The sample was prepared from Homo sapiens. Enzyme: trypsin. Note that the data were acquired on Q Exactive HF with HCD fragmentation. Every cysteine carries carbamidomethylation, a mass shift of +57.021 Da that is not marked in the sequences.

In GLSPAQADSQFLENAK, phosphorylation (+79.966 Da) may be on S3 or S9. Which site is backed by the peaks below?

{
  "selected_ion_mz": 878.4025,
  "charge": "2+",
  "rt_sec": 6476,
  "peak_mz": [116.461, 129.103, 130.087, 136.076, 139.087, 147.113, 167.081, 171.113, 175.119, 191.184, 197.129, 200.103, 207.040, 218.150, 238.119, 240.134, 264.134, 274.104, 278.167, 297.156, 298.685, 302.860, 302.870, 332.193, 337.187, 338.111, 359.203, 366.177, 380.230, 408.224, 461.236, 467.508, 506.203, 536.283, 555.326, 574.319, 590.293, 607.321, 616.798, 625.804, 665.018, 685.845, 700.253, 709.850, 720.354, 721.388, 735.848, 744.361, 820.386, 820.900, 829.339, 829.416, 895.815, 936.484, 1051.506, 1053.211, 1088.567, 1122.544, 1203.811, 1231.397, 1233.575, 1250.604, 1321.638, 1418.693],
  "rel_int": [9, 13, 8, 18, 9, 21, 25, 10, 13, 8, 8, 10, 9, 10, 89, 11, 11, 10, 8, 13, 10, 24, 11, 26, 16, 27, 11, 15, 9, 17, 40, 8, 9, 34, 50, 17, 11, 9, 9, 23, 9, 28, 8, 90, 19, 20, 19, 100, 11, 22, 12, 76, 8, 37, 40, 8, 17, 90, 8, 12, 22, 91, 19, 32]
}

It is on S3, making the peptide GLS[Phospho]PAQADSQFLENAK. The evidence from y13++ at 709.850, y10 at 1122.544 and y11 at 1250.604 fits S3 and not S9.

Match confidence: confident
Annotated peaks: 129.103 [y1-H2O], 130.087 [y1-NH3], 147.113 [y1], 171.113 [b2], 200.103 [internal AQ], 218.150 [y2], 240.134 [b3-H3PO4], 274.104 [internal ADS], 297.156 [internal PAQ], 332.193 [y3], 337.187 [b4-H3PO4], 338.111 [b3], 408.224 [b5-H3PO4], 461.236 [y4], 506.203 [b5], 536.283 [b6-H3PO4], 574.319 [y5], 607.321 [b7-H3PO4], 616.798 [y11-H2O++], 625.804 [y11++], 709.850 [y13++], 721.388 [y6], 744.361 [y14-H3PO4++], 829.416 [precursor-H3PO4++], 936.484 [y8], 1051.506 [y9], 1122.544 [y10], 1233.575 [y11-NH3], 1250.604 [y11], 1321.638 [y12], 1418.693 [y13]